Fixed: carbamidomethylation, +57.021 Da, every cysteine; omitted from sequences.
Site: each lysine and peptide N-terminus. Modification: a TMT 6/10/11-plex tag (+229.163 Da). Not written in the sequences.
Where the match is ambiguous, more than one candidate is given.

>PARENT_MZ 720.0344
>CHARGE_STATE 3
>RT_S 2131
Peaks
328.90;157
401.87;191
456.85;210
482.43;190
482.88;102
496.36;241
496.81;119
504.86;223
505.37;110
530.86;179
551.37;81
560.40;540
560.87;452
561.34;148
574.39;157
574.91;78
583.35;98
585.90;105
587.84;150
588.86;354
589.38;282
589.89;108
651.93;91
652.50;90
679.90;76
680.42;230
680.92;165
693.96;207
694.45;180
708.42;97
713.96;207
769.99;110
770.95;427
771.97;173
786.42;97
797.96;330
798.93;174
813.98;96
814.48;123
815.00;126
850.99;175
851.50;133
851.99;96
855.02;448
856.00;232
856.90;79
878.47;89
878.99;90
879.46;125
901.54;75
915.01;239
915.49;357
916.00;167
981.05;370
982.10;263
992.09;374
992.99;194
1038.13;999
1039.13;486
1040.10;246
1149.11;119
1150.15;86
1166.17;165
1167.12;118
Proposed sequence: GDEGPIGHQGPIGQEGAPGR
Estimated probability: 99%
Other possibilities: -
Mods: only the fixed ones; Calculated monoisotopic mass: 2157.0766 Da; Mass error: +2.2 ppm; Intensity explained: 63%; Taxon: Homo sapiens; Precursor neutral mass: 2157.081 Da; Residues the ladder does not order: G1-D2, P5-I6, P11-I12, G16-A17, P18-R20
Annotation:
m/z 328.90: y3
m/z 401.87: b2
m/z 456.85: y5
m/z 496.36: b8 2+
m/z 530.86: b3
m/z 560.40: b9 2+
m/z 583.35: y12 2+
m/z 585.90: y6
m/z 587.84: b4
m/z 588.86: b10 2+
m/z 651.93: y13 2+
m/z 680.42: y14 2+
m/z 693.96: b12 2+
m/z 713.96: y7
m/z 770.95: y8
m/z 771.97: y8 isotope
m/z 797.96: b6
m/z 798.93: b6 isotope
m/z 813.98: y17 2+
m/z 850.99: b15 2+
m/z 855.02: b7
m/z 856.00: b7 isotope
m/z 915.49: b17 2+
m/z 981.05: y10
m/z 982.10: y10 isotope
m/z 992.09: b8 or b19 2+
m/z 1038.13: y11
m/z 1039.13: y11 isotope
m/z 1166.17: y12
m/z 1167.12: y12 isotope

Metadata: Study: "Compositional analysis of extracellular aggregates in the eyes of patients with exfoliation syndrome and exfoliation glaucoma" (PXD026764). The sample analysed here came from Homo sapiens. Recorded for this sample: material: lens capsule; fraction: 17% acetonitrile elution step. Digestion protease: trypsin. Spectra from Orbitrap Fusion, fragmentation method CID. Fragment masses are of low resolution, good to about 0.5 m/z.